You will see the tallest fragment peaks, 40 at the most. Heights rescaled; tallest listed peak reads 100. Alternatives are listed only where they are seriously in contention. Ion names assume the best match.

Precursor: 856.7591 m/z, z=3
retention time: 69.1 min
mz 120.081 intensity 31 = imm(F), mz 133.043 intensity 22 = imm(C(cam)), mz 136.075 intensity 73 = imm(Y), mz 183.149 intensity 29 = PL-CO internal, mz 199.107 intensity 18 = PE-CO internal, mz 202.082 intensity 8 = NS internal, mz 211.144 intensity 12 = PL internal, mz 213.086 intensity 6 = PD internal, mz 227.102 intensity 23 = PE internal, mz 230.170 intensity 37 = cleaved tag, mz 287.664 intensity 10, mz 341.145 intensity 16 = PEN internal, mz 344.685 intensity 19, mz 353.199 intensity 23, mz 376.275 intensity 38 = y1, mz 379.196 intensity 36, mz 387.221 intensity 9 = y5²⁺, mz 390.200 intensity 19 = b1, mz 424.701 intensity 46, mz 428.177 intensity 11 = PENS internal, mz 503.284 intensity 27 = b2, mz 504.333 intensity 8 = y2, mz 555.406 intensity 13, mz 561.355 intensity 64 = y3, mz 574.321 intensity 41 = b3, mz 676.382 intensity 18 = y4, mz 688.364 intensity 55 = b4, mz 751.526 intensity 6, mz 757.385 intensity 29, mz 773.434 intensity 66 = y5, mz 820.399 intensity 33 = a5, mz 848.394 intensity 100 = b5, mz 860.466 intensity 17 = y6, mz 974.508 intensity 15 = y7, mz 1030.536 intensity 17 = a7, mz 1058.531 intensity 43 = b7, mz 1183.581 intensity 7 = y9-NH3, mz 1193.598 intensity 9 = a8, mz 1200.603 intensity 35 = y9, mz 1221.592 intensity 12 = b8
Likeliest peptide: (+229.16)-C(+57.02)LANC(+57.02)PLYFPENSPDGQK(+229.16)
Estimated confidence: 99%
Modifications: a TMT 6/10/11-plex tag on the N-terminus, carbamidomethylation on C1, carbamidomethylation on C5 and a TMT 6/10/11-plex tag on K18 | Molecular formula: C107[13C]8H176N26[15N]2O34S2 | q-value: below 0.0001 | Taxon: Drosophila melanogaster | Residues the ladder does not order: P6-L7, P10-E11

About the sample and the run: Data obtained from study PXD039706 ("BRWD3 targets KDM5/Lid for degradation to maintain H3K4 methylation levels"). Organism of origin: Drosophila melanogaster. 18-24 h embryos lysed in NP40 buffer; anti-HA magnetic bead IP; methanol/chloroform precipitation, trypsin digestion, TMT10plex labelling, pooled; MudPIT (C18/SCX) nanoLC-MS/MS with data-dependent HCD on Orbitrap. The sample: material: embryos; time: 18-24 h after egg laying; extract: anti-HA immunoprecipitation; mixed conditions: BRWD3-HA IP and Oregon-R control IP, 3 replicates each. Digestion of the proteins employed trypsin. The instrument in this experiment was Orbitrap Fusion; ions were fragmented by HCD.